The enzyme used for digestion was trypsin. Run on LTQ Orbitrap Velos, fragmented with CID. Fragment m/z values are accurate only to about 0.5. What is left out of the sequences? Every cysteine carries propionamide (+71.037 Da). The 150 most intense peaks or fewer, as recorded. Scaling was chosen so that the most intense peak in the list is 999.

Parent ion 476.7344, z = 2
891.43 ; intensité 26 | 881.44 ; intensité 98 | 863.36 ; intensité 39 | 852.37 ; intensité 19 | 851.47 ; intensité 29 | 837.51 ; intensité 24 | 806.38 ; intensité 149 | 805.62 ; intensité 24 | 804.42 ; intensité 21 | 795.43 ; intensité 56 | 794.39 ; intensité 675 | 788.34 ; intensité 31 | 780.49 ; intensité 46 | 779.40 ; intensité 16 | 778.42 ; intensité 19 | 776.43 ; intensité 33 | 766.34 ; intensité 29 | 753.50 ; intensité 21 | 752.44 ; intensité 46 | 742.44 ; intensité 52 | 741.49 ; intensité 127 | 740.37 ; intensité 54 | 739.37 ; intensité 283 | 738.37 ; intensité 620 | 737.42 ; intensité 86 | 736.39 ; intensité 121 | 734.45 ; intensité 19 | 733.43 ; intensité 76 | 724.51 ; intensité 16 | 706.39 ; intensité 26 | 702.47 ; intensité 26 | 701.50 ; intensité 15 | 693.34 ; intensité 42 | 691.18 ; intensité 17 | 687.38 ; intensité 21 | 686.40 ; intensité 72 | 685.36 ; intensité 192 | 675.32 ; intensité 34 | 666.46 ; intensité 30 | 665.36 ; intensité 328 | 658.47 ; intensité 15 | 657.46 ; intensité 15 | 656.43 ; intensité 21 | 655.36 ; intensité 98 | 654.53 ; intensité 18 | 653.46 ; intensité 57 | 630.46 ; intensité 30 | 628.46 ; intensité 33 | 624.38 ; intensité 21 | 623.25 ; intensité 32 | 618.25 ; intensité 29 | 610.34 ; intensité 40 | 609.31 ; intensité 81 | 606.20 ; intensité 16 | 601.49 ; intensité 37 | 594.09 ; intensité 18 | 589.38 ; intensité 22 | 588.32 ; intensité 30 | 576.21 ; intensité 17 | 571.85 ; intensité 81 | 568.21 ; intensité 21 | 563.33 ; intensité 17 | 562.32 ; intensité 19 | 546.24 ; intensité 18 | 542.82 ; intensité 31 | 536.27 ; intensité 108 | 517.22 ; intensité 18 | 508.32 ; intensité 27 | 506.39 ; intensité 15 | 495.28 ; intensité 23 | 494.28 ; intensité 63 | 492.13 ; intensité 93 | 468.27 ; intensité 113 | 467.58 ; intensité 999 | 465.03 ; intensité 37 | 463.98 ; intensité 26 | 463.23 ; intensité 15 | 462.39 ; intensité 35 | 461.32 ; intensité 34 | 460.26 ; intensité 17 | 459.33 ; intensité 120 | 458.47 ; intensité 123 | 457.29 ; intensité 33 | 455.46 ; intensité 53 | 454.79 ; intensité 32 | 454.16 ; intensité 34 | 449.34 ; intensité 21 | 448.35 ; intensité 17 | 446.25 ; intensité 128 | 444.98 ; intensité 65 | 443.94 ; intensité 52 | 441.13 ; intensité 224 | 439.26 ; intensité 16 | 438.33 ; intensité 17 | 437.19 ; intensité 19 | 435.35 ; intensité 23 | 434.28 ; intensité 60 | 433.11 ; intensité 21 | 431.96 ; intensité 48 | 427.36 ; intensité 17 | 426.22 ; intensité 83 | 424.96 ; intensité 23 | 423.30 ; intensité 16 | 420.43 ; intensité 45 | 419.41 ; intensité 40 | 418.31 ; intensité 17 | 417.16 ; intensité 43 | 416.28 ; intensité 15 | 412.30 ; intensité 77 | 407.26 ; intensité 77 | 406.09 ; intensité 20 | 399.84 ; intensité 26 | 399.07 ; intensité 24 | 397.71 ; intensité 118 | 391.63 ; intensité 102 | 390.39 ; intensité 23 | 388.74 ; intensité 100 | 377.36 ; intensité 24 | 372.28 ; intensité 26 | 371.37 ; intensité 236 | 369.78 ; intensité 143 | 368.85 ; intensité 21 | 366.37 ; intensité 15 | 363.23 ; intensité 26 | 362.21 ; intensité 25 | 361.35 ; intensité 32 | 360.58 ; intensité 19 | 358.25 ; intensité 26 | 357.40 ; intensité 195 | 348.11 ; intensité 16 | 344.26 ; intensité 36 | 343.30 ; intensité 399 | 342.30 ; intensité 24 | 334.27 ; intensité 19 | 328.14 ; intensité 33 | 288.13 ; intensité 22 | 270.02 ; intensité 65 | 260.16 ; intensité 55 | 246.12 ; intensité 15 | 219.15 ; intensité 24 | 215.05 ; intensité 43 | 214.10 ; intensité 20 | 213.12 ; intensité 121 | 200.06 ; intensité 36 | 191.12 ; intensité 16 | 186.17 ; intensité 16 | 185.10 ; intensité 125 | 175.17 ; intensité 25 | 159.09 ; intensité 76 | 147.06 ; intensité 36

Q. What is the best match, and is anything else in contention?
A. ASEEEFLK [0.99]

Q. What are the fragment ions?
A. p-H2O++ at 467.58, y(6)+ at 794.39, y(5)+ at 665.36, y(7)++ at 441.13, b(7)+ at 806.38, y(6)++ at 397.71, y(4)+ at 536.27, y(6)-H2O++ at 388.74, y(7)+ at 881.44, y(3)+ at 407.26, b(2)+ at 159.09, y(6)+ isotope at 795.43, b(4)+ at 417.16, b(6)+ at 693.34, y(1)+ at 147.06, b(6)-H2O+ at 675.32, y(6)-H2O+ at 776.43, b(7)-H2O+ at 788.34, y(5)+ isotope at 666.46, b(3)+ at 288.13

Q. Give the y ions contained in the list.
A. y1, y3, y4, y5, y6 and y7.

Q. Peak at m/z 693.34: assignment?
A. m/z 693.34 is assigned as b(6)+, that is, the first 6 residues (ASEEEF), charge 1+.

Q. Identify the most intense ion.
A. The peak at m/z 467.58 is p-H2O++: the whole peptide after loss of water.

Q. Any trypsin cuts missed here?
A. None present.